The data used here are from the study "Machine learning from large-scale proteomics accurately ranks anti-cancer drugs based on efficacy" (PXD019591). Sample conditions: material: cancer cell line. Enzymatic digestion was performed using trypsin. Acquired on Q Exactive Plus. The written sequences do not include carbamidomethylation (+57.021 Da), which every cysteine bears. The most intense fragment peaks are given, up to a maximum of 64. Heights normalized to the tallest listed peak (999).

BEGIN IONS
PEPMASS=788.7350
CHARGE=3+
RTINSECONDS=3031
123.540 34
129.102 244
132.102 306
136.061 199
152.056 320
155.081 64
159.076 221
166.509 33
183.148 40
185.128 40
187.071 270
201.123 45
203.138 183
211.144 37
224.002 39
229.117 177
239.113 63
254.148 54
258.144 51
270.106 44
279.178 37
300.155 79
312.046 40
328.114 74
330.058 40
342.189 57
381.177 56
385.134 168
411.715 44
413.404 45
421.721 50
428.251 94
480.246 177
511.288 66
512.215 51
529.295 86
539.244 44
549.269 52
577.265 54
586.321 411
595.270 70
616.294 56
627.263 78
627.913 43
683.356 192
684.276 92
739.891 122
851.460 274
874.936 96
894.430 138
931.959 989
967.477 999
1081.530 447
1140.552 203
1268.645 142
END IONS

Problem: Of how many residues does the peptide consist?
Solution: The peptide is 24 residues long.

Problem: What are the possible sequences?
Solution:
1. KEGITGPPADSSKPIGPDDAIDAL, 99%

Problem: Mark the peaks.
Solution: y1 132.102 | int. GP 155.081 | int. TG 159.076 | int. PI-CO 183.148 | y2-H2O 185.128 | int. EG 187.071 | int. ID-CO 201.123 | y2 203.138 | int. PI 211.144 | int. ID 229.117 | b2 258.144 | int. GPD 270.106 | y3-H2O 300.155 | int. PDD 328.114 | b7²⁺ 342.189 | int. PPAD 381.177 | int. GPDD 385.134 | b4 428.251 | int. PIGPD 480.246 | b5-H2O 511.288 | b5 529.295 | b6 586.321 | int. PIGPDD 595.270 | int. PDDAID 627.263 | b14²⁺ 683.356 | b15²⁺ 739.891 | b9 851.460 | b19²⁺ 931.959 | b20²⁺ 967.477 | b22²⁺ 1081.530 | b12 1140.552 | b13 1268.645

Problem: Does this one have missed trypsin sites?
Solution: 1 skipped, after K1.